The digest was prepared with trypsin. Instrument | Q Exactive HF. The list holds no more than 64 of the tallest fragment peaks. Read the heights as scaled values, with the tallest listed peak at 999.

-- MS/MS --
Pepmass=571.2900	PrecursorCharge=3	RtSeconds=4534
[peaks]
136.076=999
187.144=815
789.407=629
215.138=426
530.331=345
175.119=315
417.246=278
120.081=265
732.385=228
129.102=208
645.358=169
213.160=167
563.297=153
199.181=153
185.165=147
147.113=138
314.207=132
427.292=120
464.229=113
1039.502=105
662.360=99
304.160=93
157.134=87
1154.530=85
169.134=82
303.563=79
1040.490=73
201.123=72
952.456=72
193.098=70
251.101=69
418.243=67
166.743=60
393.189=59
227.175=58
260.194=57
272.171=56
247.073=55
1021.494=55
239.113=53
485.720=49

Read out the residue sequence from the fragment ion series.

From precursor m/z 571.2900 and charge 3+, the neutral mass comes to 1710.848 Da.

y series, read from the C-terminus, starting from water plus a proton (19.018):
y1 175.119: +156.101 = R
y2 304.160: +129.041 = E
y3 417.246: +113.086 = L/I
y4 530.331: +113.085 = L/I
y5 645.358: +115.027 = D
y6 732.385: +87.027 = S
y7 789.407: +57.022 = G
y8 952.456: +163.049 = Y
y9 1039.502: +87.046 = S
y10 1154.530: +115.028 = D
Remaining mass between the last y ion and MH+: 557.33 = a gap (residues unknown)

b series read N-terminus first; origin at a proton (1.007):
b2 215.138: +214.131 = perhaps L/I + T (order unknown)
b3 314.207: +99.069 = V
b4 427.292: +113.085 = L/I

Across the two ladders, b 427.292 to the complement of y 1154.530: 131.04 = M

Putting the steps together: (214.131 Da)VLMDSYGSDLLER. This is not a full sequence. L is written for L/I.

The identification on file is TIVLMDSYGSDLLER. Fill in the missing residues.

214.131: TI, 214.132 by calculation
Peptide mass: 1710.850 Da (calculated).

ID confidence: 99%
Assignments:
175.119 y1
304.160 y2
417.246 y3
530.331 y4
645.358 y5
732.385 y6
789.407 y7
952.456 y8
1039.502 y9
1154.530 y10
215.138 b2
314.207 b3
427.292 b4
1021.494 y9-H2O
187.144 a2
185.165 int IV-CO
199.181 int LL-CO
213.160 int IV
227.175 int LL
247.073 int MD
251.101 int SY
136.076 Imm-Y